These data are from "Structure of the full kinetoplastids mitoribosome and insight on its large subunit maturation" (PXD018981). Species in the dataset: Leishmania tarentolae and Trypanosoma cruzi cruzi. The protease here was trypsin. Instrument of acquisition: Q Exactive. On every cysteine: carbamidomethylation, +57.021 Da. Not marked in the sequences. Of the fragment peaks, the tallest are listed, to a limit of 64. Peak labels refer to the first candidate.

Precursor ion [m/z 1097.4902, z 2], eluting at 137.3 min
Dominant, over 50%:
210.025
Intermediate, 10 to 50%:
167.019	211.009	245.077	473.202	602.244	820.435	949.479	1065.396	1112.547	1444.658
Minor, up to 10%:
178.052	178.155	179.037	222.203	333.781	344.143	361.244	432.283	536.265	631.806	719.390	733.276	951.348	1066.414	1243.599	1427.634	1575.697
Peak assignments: {"361.244": "y3", "432.283": "y4", "719.390": "y7", "820.435": "y8", "949.479": "y9", "1112.547": "y10", "1243.599": "y11", "1444.658": "y13", "1575.697": "y14", "1427.634": "y13-NH3", "473.202": "b4-NH3", "602.244": "b5-NH3", "733.276": "b6-NH3", "1065.396": "b9-NH3", "245.077": "internal DE", "344.143": "internal VDE"}
Call: QFVDEMSNMYETGTEATLK (0.99)
Calculated monoisotopic mass: 2192.9606 Da
Error: +2.4 ppm
Explained intensity: 53%
Backbone bonds with an ion: 9 of 18
Neutral mass: 2192.966 Da